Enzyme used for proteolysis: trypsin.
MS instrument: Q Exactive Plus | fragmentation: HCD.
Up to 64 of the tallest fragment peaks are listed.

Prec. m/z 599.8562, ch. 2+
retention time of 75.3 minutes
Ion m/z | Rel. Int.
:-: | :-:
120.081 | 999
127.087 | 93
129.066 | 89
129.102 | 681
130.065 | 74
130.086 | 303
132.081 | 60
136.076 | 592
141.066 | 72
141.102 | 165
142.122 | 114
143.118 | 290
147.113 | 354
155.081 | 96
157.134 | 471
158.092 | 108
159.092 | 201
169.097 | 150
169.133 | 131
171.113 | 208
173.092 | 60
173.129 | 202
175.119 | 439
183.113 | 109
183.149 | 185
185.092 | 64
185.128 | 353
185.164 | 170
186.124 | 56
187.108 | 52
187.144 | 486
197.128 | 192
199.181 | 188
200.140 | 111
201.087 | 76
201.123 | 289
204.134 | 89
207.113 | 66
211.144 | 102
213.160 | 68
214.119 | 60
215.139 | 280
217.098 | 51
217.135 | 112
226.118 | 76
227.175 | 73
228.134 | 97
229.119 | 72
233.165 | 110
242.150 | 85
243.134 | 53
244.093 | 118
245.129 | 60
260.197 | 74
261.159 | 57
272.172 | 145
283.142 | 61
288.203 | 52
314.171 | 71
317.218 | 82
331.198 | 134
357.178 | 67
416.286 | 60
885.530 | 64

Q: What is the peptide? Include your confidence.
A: LAEIENIVGIK
Match confidence: secure

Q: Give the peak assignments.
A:
ion	m/z
y1-H2O	129.102
y1-NH3	130.086
y1	147.113
a2	157.134
b2	185.128
y2	260.197
b3	314.171
y3	317.218
y4	416.286

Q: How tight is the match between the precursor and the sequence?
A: Theoretical m/z 599.8557; mass error +0.8 ppm.

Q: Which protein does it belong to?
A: 4-hydroxy-tetrahydrodipicolinate synthase (dapA, A0A6A7RX70, Candidatus Accumulibacter), residues 151 to 161.

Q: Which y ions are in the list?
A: y1, y2, y3 and y4.

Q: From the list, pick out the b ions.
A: b2 and b3.